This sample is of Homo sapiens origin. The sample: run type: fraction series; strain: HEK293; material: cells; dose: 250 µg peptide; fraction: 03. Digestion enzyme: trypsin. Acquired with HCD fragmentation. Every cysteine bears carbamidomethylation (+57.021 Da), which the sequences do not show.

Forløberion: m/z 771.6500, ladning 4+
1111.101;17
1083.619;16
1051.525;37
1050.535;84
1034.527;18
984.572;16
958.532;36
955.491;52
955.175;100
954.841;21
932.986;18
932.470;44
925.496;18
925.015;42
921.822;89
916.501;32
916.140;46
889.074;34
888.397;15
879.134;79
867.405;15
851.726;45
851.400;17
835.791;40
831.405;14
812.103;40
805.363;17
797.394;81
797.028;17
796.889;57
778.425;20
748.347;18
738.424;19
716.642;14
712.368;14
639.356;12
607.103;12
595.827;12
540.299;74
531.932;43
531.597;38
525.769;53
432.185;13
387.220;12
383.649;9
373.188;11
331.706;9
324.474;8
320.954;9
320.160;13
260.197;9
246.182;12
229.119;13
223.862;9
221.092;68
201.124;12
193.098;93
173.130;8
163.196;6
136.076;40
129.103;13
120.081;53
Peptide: GYVEEATLEDKPSQTTHIVFVVHGIGQK as its M+1 isotope - 0.55; alternatively GYVEEATLEDKPSQ[Deamidated]TTHIVFVVHGIGQK - 0.35
Protein match: Phospholipase DDHD1 (DDHD1, Q8NEL9) | Protein's organism: Homo sapiens | Neutral mass: 3082.571 Da (M+1 peak)
Peak annotations (best match):
y26³⁺ iso1 955.175
a2 193.098
y25³⁺ 921.822
b2 221.092
imm F 120.081
imm Y 136.076
y22³⁺ 812.103
y23³⁺ 835.791
y26³⁺ 954.841
y21³⁺ 778.425
y7 738.424
y9 984.572
y10 1083.619
b3 320.160
y1-H2O 129.103
y6 639.356